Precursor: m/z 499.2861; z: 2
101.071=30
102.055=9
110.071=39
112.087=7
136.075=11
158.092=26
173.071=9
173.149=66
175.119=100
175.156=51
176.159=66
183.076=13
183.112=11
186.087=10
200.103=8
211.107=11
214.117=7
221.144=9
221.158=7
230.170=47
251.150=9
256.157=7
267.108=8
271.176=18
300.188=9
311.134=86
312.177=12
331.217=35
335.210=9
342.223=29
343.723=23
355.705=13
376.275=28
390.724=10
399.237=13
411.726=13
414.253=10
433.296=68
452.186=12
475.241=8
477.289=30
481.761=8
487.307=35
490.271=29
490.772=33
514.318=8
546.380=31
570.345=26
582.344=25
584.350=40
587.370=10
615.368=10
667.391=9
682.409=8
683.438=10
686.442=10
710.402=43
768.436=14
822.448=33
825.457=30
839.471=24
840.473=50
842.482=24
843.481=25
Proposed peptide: NAEHLGK[TMT6plex]
Match confidence: 98%
Alternatives: -
Mods: a TMT 6/10/11-plex tag on K7
Theoretical neutral mass: 996.5555 Da
Error: +2.1 ppm
Bond coverage: 5 of 6
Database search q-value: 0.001
Protein match: Flavodoxin family protein (DQK91_06290, A0A6P1ZI48)
Protein positions: 174-180
Organism: Oceanidesulfovibrio marinus
Order not shown by the fragments: N1-A2
Identified fragments:
m/z 376.275: y1
m/z 433.296: y2
m/z 546.380: y3
m/z 683.438: y4
m/z 342.223: y4²⁺
m/z 186.087: b2
m/z 452.186: b4
m/z 158.092: a2
m/z 490.772: precursor-NH3²⁺
m/z 102.055: imm E
m/z 110.071: imm H
m/z 230.170: tag ion

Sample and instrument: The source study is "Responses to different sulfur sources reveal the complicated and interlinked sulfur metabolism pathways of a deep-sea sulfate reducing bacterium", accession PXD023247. Source organism: Oceanidesulfovibrio marinus. Digestion protease: trypsin. Data were collected with HCD fragmentation on Q Exactive Plus.